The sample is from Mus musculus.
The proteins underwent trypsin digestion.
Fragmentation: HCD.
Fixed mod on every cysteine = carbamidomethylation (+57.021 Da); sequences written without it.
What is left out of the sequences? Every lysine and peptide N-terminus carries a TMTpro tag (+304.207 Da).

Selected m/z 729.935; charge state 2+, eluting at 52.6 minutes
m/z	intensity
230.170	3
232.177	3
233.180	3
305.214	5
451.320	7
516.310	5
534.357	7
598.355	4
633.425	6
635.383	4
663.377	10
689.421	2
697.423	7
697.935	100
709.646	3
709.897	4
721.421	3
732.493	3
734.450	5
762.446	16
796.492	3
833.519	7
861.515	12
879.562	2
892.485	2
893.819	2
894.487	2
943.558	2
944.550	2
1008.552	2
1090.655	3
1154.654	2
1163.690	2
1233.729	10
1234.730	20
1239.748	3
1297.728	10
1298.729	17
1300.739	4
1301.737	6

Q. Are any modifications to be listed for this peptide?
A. Yes. What should be reported: oxidation on M6.

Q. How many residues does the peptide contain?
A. 7 residues in total.

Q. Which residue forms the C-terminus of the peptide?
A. Lysine, i.e. K.

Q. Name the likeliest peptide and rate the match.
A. PNFVVM(+15.99)K
Match confidence: 99%

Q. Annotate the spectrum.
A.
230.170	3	unknown
232.177	3	unknown
233.180	3	unknown
305.214	5	intact tag
451.320	7	y1
516.310	5	b2
534.357	7	y2-CH4SO
598.355	4	y2
633.425	6	y3-CH4SO
635.383	4	a3
663.377	10	b3
689.421	2	unknown
697.423	7	y3
697.935	100	precursor-CH4SO++
709.646	3	unknown
709.897	4	unknown
721.421	3	precursor-NH3++
732.493	3	y4-CH4SO
734.450	5	a4
762.446	16	b4
796.492	3	y4
833.519	7	a5
861.515	12	b5
879.562	2	y5-CH4SO
892.485	2	unknown
893.819	2	unknown
894.487	2	unknown
943.558	2	y5
944.550	2	b6-CH4SO
1008.552	2	b6
1090.655	3	unknown
1154.654	2	unknown
1163.690	2	unknown
1233.729	10	unknown
1234.730	20	unknown
1239.748	3	unknown
1297.728	10	unknown
1298.729	17	unknown
1300.739	4	unknown
1301.737	6	unknown